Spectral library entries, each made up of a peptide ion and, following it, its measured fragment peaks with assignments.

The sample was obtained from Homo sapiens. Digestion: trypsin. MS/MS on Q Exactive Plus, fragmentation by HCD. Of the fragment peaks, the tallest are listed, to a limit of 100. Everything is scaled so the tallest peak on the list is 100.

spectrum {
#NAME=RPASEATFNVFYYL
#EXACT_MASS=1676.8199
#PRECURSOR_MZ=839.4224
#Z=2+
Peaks
120.081 [73%] <Imm-F>
129.102 [8%]
133.086 [23%]
136.076 [100%] <Imm-Y>
136.086 [6%]
136.865 [3%]
147.113 [5%]
174.474 [3%]
175.118 [8%]
179.805 [3%]
183.149 [5%]
201.124 [7%]
205.107 [4%]
216.098 [4%]
233.165 [4%]
242.150 [5%]
249.123 [5%] <int(TF)>
262.120 [10%] <int(FN)>
283.143 [11%]
295.165 [16%] <y2>
299.138 [18%] <int(YY-CO)>
308.136 [4%]
327.134 [4%] <int(YY)>
430.718 [5%] <b8++>
478.734 [4%] <b9-H2O++>
487.740 [7%] <b9++>
497.031 [4%]
537.273 [5%] <b10++>
541.275 [5%] <b5>
612.306 [4%] <b6>
695.353 [9%] <b7-H2O>
713.360 [13%] <b7>
745.563 [4%]
860.427 [12%] <b8>
892.357 [4%]
946.468 [6%]
957.465 [6%]
974.465 [46%] <b9>
1028.525 [5%]
1045.547 [25%] <a10>
1073.523 [16%] <b10>
1175.572 [6%]
1192.619 [24%] <a11>
1220.609 [13%] <b11>
1355.673 [15%]
1384.660 [6%]
1637.202 [5%]
}
Est. probability: 99%

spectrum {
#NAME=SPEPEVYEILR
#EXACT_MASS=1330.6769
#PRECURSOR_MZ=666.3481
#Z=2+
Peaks
120.081 [18%]
136.076 [23%] <Imm-Y>
157.097 [73%] <a2>
175.119 [52%] <y1>
185.092 [52%] <b2>
186.122 [8%]
190.703 [8%]
199.108 [46%] <int(PE-CO)>
227.103 [60%] <int(PE)>
229.787 [19%]
271.177 [9%] <y2-NH3>
288.204 [14%] <y2>
293.115 [13%] <int(YE)>
296.124 [20%] <b3-H2O>
314.135 [18%] <b3>
326.171 [26%] <int(PEV)>
401.289 [19%] <y3>
463.159 [9%]
479.345 [9%]
530.332 [20%] <y4>
618.280 [19%] <int(PEVYE)>
693.396 [30%] <y5>
746.730 [12%]
792.457 [42%] <y6>
921.510 [22%] <y7>
922.498 [18%]
1018.559 [100%] <y8>
1147.592 [14%] <y9>
}
Est. probability: 99%

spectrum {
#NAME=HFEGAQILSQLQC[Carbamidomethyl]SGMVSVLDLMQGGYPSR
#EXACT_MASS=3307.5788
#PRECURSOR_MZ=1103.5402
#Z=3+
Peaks
120.081 [22%] <Imm-F>
129.066 [6%] <int(GA)>
133.044 [7%] <Imm-C(cam)>
136.075 [12%] <Imm-Y>
159.113 [8%] <int(VS-CO)>
175.119 [31%] <y1>
185.092 [6%] <int(PS)>
187.108 [12%] <int(VS)>
201.124 [8%] <int(LS)>
214.156 [6%] <int(QI-CO)>
216.098 [18%] <int(SQ)>
227.175 [7%] <int(IL)>
229.119 [8%] <int(LD)>
229.787 [6%]
242.150 [19%] <int(QI)>
245.129 [6%] <y2-NH3>
257.141 [8%] <a2>
285.134 [23%] <b2>
287.081 [7%] <int(C[Carbamidomethyl]SG-H2O)>
289.097 [6%] <int(QC[Carbamidomethyl])>
305.091 [14%] <int(C[Carbamidomethyl]SG)>
329.183 [12%] <int(LSQ)>
342.175 [32%] <y3-NH3>
343.144 [12%]
359.204 [100%] <y3>
361.155 [16%]
370.208 [7%] <int(QLQ)>
375.168 [6%] <int(SGMV)>
392.194 [8%] <b7++>
396.166 [10%] <b3-H2O>
399.174 [5%]
415.140 [6%]
416.125 [7%]
435.205 [7%]
436.133 [8%] <int(C[Carbamidomethyl]SGM)>
441.145 [8%]
448.735 [13%] <b8++>
457.240 [7%] <int(SQLQ)>
463.199 [10%]
492.254 [5%] <b9++>
522.268 [25%] <y4>
542.236 [19%] <b5>
548.284 [6%]
559.263 [8%]
576.283 [10%]
579.286 [15%] <y5>
612.824 [10%] <b11++>
617.264 [7%]
636.311 [60%] <y6>
641.298 [5%]
642.306 [9%]
670.293 [58%] <b6>
675.354 [6%]
747.357 [12%]
748.344 [8%]
753.387 [7%]
755.385 [21%] <a7>
756.873 [6%] <b13++>
757.372 [7%] <b13++ isotope>
764.369 [44%] <y7>
766.366 [9%]
783.377 [77%] <b7>
866.475 [8%]
868.466 [10%] <a8>
879.441 [8%] <b8-NH3>
895.410 [54%] <y8>
896.460 [70%] <b8>
931.506 [7%]
965.480 [14%] <b9-H2O>
983.499 [20%] <b9>
1000.516 [6%]
1008.494 [62%] <y9>
1036.581 [7%]
1093.552 [15%] <b20++>
1094.535 [14%] <b10-NH3>
1111.556 [31%] <b10>
1123.520 [54%] <y10>
1164.639 [6%]
1197.635 [6%]
1224.636 [27%] <b11>
1236.605 [73%] <y11>
1241.670 [5%]
1277.715 [7%]
1335.676 [26%] <y12>
1348.763 [25%]
1352.705 [25%] <b12>
1404.688 [7%] <y13-H2O>
1418.651 [6%]
1422.707 [79%] <y13>
1521.786 [23%] <y14>
1531.718 [5%]
1652.821 [7%] <y15>
1709.820 [11%] <y16>
1710.844 [10%]
1788.833 [6%]
1796.870 [7%] <y17>
1797.895 [10%]
1798.854 [6%]
1862.019 [16%]
1956.909 [9%] <y18>
}
Est. probability: 99%